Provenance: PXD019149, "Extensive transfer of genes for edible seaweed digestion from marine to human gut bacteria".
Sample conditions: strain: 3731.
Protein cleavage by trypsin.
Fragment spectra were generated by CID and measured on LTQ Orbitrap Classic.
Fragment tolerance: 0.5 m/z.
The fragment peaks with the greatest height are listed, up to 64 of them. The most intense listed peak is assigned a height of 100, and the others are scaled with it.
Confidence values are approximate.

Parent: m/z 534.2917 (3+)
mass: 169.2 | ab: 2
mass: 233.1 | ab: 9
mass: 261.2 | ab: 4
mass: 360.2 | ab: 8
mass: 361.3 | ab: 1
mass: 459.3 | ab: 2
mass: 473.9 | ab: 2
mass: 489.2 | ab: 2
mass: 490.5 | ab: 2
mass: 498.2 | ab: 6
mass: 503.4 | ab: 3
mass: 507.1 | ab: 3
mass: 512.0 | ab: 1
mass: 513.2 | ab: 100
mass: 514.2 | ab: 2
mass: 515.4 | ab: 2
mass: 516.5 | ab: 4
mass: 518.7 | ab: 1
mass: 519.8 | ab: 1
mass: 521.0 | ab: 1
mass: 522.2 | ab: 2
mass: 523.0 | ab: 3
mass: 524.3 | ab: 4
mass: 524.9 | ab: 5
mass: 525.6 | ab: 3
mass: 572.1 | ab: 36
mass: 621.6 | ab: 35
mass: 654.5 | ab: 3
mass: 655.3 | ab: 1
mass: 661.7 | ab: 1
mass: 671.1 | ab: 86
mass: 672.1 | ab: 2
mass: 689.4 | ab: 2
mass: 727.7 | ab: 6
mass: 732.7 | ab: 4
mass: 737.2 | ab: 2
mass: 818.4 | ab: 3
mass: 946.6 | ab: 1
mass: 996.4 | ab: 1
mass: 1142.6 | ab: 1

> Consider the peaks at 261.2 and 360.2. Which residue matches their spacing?
The spacing of 99.0 matches valine (V), whose residue mass is 99.1.

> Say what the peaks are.
233.1: a(2) | 261.2: b(2) | 360.2: b(3) | 361.3: b(3) 13C | 459.3: b(4) | 473.9: y(8)(2+) | 503.4: y(4) | 572.1: y(10)(2+) | 621.6: y(11)(2+) | 654.5: b(12)-H2O(2+) | 671.1: y(12)(2+) | 689.4: y(6) | 818.4: y(7) | 946.6: y(8) | 1142.6: y(10)

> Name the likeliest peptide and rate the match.
M[+15.9949]IVVPVKEGENIEK
Assignment confidence: confident, 99%